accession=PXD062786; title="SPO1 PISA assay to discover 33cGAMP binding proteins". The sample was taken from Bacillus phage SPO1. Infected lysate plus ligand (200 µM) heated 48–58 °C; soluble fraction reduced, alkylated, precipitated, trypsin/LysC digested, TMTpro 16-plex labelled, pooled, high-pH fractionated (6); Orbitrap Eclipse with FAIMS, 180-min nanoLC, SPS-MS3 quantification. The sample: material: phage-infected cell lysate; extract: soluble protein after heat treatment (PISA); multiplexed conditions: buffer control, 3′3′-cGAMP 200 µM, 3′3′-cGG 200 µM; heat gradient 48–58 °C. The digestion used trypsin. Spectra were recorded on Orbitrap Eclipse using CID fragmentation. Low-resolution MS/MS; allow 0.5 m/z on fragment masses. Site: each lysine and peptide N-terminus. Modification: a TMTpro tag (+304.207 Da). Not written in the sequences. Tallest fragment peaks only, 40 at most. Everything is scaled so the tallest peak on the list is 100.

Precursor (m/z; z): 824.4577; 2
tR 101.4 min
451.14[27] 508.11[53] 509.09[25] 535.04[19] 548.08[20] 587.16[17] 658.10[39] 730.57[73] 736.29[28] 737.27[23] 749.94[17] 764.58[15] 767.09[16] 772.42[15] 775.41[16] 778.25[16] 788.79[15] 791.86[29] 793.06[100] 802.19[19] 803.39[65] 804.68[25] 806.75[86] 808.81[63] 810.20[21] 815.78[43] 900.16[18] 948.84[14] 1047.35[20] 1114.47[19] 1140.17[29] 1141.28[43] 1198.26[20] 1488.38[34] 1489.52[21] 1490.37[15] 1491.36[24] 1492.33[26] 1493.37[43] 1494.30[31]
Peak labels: none made
Rank 1: no peptide assigned